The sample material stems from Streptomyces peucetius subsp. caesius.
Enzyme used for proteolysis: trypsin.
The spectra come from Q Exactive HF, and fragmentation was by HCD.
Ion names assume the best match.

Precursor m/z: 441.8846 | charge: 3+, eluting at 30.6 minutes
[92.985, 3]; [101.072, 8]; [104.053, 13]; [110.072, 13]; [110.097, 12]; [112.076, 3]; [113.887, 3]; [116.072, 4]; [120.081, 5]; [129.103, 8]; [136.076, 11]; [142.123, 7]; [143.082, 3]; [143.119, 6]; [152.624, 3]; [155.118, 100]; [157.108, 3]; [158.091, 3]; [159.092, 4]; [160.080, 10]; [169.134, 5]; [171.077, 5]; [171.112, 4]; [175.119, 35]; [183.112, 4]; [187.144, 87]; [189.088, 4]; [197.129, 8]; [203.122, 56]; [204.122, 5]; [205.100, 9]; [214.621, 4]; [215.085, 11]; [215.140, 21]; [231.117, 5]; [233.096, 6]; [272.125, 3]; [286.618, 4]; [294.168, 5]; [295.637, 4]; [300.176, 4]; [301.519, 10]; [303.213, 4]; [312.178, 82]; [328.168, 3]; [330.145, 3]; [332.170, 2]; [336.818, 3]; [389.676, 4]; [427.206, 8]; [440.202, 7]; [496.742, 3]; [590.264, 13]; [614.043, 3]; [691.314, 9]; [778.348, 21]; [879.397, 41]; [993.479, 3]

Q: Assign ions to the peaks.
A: 175.119 is y1+, 312.178 is y2+, 427.206 is y3+, 590.264 is y4+, 295.637 is y4++, 691.314 is y5+, 778.348 is y6+, 389.676 is y6++, 879.397 is y7+, 440.202 is y7++, 496.742 is y8++, 231.117 is b2+, 157.108 is y1-H2O+, 158.091 is y1-NH3+, 294.168 is y2-H2O+, 205.100 is y3-H2O++, 203.122 is a2+, 171.077 is int(TS-H2O), 187.144 is int(TL-CO), 189.088 is int(TS), 197.129 is int(TL-H2O), 215.085 is int(MT-H2O), 215.140 is int(TL), 233.096 is int(MT), 104.053 is Imm-M, 110.072 is Imm-H, 136.076 is Imm-Y

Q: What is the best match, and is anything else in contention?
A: VMTLTSTYDHR (0.99)

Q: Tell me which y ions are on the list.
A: y1, y2, y3, y4, y5, y6, y7 and y8.

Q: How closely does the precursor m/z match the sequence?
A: The m/z calculates to 441.8836, so the error is +2.3 ppm.